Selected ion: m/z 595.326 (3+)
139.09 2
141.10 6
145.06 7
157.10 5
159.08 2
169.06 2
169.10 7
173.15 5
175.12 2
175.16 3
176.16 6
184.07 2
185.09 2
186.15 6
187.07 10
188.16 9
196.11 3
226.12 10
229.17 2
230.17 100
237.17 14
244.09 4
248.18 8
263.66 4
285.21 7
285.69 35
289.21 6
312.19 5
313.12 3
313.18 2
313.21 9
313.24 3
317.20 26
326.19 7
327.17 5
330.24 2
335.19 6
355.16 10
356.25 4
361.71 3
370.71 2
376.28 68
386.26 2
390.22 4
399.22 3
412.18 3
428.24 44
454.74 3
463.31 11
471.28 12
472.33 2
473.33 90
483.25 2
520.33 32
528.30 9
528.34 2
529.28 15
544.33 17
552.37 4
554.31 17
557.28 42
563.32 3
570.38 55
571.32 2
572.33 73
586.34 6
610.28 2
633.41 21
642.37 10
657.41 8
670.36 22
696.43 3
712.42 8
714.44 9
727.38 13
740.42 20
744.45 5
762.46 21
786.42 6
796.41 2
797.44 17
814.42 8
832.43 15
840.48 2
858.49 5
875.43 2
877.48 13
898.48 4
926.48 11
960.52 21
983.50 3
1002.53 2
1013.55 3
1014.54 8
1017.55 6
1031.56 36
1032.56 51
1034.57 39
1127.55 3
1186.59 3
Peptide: (tmt)-SPGTPAGEGSGSPPK(tmt)
P(correct): 0.99
Close rivals: none found
Elemental formula: C71[13C]8H128N18[15N]2O26 | Cleavages seen: 12 of 14 | Source protein: Alpha-adducin (Add1, Q9QYC0) | Order not shown by the fragments: P2-G3, P5-A6
Peak labels: y1 +K(tmt) at 376.28, y2 +P at 473.33, y2^2 at 237.17, y3 +P at 570.38, y3^2 at 285.69, y4 +S at 657.41, y5 +G at 714.44, y7 +GS at 858.49, b1 +(tmt)-S at 317.20, b3 +PG at 471.28, b4 +T at 572.33, b6 +PA at 740.42, b7 +G at 797.44, b8 +E at 926.48, b9 +G at 983.50, b11 +SG at 1127.55, y3-H2O at 552.37, y5-H2O at 696.43, y7-H2O at 840.48, b4-H2O at 554.31, a1 at 289.21, a2 at 386.26, a4 at 544.33, a6 at 712.42, a8 at 898.48, int(PAG) at 226.12, int(GEG) at 244.09, int(GTPA) at 327.17, int(PAGE) at 355.16, int(PAGEG) at 412.18, tag ion at 230.17

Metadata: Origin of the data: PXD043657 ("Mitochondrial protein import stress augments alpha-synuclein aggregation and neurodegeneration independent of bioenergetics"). The material is from Mus musculus. Sample details: material: spinal cord, Triton X-100 insoluble fraction; extract: 0.5% Triton X-100 insoluble fraction. The proteins had been digested by trypsin. Acquisition instrument: Orbitrap Fusion Lumos.